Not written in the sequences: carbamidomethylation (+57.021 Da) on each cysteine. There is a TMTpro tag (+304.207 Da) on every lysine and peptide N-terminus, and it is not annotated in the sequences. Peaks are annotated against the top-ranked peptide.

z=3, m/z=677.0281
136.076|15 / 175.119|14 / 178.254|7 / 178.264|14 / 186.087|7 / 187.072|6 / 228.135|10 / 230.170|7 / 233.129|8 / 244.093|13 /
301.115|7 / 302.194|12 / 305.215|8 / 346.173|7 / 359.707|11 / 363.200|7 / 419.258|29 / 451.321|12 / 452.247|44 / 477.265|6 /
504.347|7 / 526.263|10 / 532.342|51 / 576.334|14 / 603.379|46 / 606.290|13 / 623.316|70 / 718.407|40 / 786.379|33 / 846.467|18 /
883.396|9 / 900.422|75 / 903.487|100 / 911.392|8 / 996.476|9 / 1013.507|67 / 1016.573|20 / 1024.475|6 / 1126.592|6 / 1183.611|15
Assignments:
| m/z | ion |
|---|---|
| 175.119 | y1 |
| 363.200 | y3 |
| 526.263 | y4 |
| 623.316 | y5 |
| 786.379 | y6 |
| 900.422 | y7 |
| 1013.507 | y8 |
| 1126.592 | y9 |
| 1183.611 | y10 |
| 419.258 | b1 |
| 532.342 | b2 |
| 603.379 | b3 |
| 718.407 | b4 |
| 846.467 | b5 |
| 903.487 | b6 |
| 1016.573 | b7 |
| 346.173 | y3-NH3 |
| 606.290 | y5-NH3 |
| 883.396 | y7-NH3 |
| 996.476 | y8-NH3 |
| 504.347 | a2 |
| 186.087 | internal QG |
| 187.072 | internal AD |
| 228.135 | internal IN |
| 244.093 | internal DQ |
| 301.115 | internal DQG |
| 136.076 | immonium Y |
| 305.215 | cleaved tag |
Peptide candidates:
1) NLADQGIINYPYSTR [high, 99%]
PTMs: only the fixed ones | Molecular formula: C84[13C]7H142N22[15N]2O28 | Monoisotopic mass: 2028.0601 Da | Mass error: +1.2 ppm | Intensity explained: 83% | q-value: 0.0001 | Protein: von Willebrand factor A domain-containing protein 8 (Vwa8, Q8CC88) | Precursor neutral mass: 2028.062 Da | Residues whose order the peaks leave open: S13-T14

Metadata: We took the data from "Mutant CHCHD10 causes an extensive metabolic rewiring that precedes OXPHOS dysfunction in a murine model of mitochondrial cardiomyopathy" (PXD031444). Biological source: Mus musculus. Sample details: material: heart. Digestion was done with trypsin. The peptide ions were fragmented by HCD; the mass spectrometer was Orbitrap Fusion Lumos.